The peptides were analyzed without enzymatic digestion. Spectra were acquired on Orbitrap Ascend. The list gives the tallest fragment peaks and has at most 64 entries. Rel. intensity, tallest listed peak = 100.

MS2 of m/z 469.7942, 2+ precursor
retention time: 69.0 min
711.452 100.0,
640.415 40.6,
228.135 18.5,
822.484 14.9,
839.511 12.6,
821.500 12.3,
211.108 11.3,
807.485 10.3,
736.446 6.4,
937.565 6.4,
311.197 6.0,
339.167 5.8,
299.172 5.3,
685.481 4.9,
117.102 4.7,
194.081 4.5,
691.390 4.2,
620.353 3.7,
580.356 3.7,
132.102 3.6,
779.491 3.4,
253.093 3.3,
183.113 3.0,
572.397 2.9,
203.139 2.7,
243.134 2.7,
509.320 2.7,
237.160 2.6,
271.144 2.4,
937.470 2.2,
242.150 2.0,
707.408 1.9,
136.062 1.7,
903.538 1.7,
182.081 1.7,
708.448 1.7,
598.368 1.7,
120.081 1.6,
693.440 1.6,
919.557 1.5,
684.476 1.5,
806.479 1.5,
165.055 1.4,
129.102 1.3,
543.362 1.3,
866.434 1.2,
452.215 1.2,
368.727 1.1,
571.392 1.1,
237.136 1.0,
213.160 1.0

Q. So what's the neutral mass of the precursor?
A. With 1.00728 as the proton mass, (m/z − 1.00728) × 2 = 937.574 Da.

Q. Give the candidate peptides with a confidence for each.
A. VQAPRLAAL [0.99]

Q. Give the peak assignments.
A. 132.10: y1, 203.14: y2, 211.11: b2-NH3, 228.14: b2, 299.17: b3, 368.73: b7^2+, 509.32: PRLAA internal, 543.36: y5, 640.42: y6, 708.45: a7, 711.45: y7, 736.45: b7, 779.49: a8, 807.49: b8, 822.48: y8-NH3, 839.51: y8

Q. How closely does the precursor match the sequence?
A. A theoretical m/z of 469.7927 puts the error at +3.1 ppm.

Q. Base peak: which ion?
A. Assignment for m/z 711.452: y7, i.e. the last 7 residues (APRLAAL), charge 1+.

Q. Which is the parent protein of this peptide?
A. Chondroitin sulfate glucuronyltransferase (CHPF2, Q9P2E5), residues 187 to 195.